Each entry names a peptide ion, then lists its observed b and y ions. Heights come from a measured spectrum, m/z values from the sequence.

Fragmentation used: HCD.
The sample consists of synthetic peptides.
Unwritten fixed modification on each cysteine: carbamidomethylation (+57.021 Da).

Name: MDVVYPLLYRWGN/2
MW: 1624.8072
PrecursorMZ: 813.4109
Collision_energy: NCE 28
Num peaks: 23
133.061 8 y1
190.082 5 y2
247.075 353 b2
346.143 678 b3
376.162 15 y3
445.212 196 b4
509.777 96 y8(2+)
532.263 53 y4
591.309 71 y9(2+)
608.275 39 b5
695.326 130 y5
705.328 6 b6
747.891 3 y12(2+)
808.410 91 y6
818.412 4 b7
921.494 67 y7
1018.547 999 y8
1181.610 353 y9
1250.660 18 b10
1280.679 102 y10
1379.747 14 y11
1436.740 3 b11
1494.774 12 y12

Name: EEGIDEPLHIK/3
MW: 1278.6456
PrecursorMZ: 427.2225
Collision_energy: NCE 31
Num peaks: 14
147.113 713 y1
259.092 50 b2
260.197 152 y2
304.200 435 y5(2+)
316.114 22 b3
397.256 342 y3
426.235 85 y7(2+)
482.777 87 y8(2+)
510.340 166 y4
511.287 26 y9(2+)
607.393 999 y5
736.435 98 y6
851.462 409 y7
964.546 21 y8

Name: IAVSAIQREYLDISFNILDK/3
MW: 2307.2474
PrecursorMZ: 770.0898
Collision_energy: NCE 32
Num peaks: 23
147.113 170 y1
185.128 999 b2
262.140 268 y2
284.197 83 b3
375.224 266 y3
442.266 91 b5
488.308 148 y4
566.311 73 b10(2+)
602.351 151 y5
749.419 175 y6
813.430 78 y13(2+)
836.451 297 y7
877.460 110 y14(2+)
934.002 200 y15(2+)
949.535 229 y8
968.552 91 b9
969.520 263 y16(2+)
1013.036 806 y17(2+)
1062.570 453 y18(2+)
1064.562 178 y9
1098.089 233 y19(2+)
1131.616 143 b10
1359.727 120 b12

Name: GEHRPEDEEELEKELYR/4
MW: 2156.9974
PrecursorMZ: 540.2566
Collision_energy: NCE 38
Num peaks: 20
175.119 858 y1
187.071 317 b2
338.182 291 y2
354.706 199 y5(2+)
411.180 84 b7(2+)
451.266 632 y3
475.702 266 b8(2+)
475.769 90 y7(2+)
480.231 154 b4
540.223 363 b9(2+)
540.290 841 y8(2+)
580.309 999 y4
604.744 470 b10(2+)
657.985 198 y15(3+)
669.333 83 y10(2+)
708.404 554 y5
821.354 131 b7
837.446 290 y6
1079.439 75 b9
1208.481 159 b10

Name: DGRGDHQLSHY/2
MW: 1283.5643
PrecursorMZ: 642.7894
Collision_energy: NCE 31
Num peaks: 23
182.081 22 y1
319.140 999 y2
319.636 11 b6(2+)
329.157 73 b3
383.665 322 b7(2+)
386.178 65 b4
406.172 572 y3
440.207 195 b8(2+)
483.723 334 b9(2+)
501.205 599 b5
519.256 199 y4
552.253 825 b10(2+)
556.765 22 y9(2+)
585.276 765 y10(2+)
638.264 255 b6
647.315 74 y5
766.323 280 b7
784.374 215 y6
879.407 545 b8
899.401 7 y7
956.422 33 y8
966.439 527 b9
1103.498 17 b10

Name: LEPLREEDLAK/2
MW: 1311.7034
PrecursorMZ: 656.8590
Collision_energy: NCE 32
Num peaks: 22
147.113 497 y1
218.150 335 y2
243.134 270 b2
331.234 265 y3
446.261 60 y4
491.746 33 b8(2+)
535.796 999 y9(2+)
548.288 19 b9(2+)
575.304 23 y5
583.806 14 b10(2+)
600.317 104 y10(2+)
609.372 14 b5
704.346 25 y6
738.414 28 b6
860.447 23 y7
867.457 57 b7
973.531 22 y8
982.484 713 b8
1070.584 418 y9
1095.568 233 b9
1166.605 318 b10
1199.627 22 y10